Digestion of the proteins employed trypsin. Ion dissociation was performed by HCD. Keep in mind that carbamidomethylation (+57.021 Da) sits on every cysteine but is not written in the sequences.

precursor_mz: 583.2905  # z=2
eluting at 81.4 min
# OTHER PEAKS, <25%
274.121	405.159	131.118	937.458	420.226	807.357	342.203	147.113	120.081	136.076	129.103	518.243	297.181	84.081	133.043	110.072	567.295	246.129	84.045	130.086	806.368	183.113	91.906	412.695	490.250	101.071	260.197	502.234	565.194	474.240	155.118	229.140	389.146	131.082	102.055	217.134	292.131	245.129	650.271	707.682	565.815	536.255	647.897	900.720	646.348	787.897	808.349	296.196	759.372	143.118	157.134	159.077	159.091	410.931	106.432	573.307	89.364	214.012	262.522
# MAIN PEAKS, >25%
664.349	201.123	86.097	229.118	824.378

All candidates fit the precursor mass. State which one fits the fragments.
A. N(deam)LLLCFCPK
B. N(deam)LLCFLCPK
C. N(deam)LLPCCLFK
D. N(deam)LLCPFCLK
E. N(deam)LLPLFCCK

Best fit: D
Series b and y, matched ions: 6 for A, 8 for B, 7 for C, 11 for D and 6 for E.

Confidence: 99%
Peak annotations: 84.081 imm. K-NH3 | 86.097 imm. L/I | 120.081 imm. F | 129.103 y_1-H2O | 130.086 y_1-NH3 | 133.043 imm. C(cam) | 147.113 y_1 | 201.123 a_2 | 217.134 internal PF-CO | 229.118 b_2 | 245.129 internal PF | 246.129 internal LC-CO | 260.197 y_2 | 274.121 internal LC | 342.203 b_3 | 405.159 internal CPF | 412.695 y_6++ | 420.226 y_3 | 474.240 a_4 | 502.234 b_4 | 518.243 internal LCPF | 565.194 internal CPFC | 567.295 y_4 | 664.349 y_5 | 807.357 y_6-NH3 | 824.378 y_6 | 937.458 y_7